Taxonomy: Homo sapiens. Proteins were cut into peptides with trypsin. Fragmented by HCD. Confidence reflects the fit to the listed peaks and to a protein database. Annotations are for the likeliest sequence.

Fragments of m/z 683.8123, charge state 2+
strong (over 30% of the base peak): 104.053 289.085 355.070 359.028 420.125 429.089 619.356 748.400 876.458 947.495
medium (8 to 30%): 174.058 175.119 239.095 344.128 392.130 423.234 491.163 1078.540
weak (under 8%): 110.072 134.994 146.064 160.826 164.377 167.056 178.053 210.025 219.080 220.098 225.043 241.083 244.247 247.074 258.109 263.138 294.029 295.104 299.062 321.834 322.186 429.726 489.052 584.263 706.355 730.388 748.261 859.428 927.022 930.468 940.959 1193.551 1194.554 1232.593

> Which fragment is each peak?
175.119 -> y1 | 322.186 -> y2 | 423.234 -> y3 | 619.356 -> y5 | 748.400 -> y6 | 876.458 -> y7 | 947.495 -> y8 | 1078.540 -> y9 | 1193.551 -> y10 | 174.058 -> b1 | 289.085 -> b2 | 420.125 -> b3 | 491.163 -> b4 | 748.261 -> b6 | 730.388 -> y6-H2O | 859.428 -> y7-NH3 | 429.726 -> y7-H2O²⁺ | 930.468 -> y8-NH3 | 146.064 -> a1 | 392.130 -> a3 | 219.080 -> int DM-CO | 247.074 -> int DM | 258.109 -> int QE | 104.053 -> imm M | 1194.554 -> y10 M+1

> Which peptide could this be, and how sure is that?
  [+42.0106]-MDMAQEPVTFR: 0.99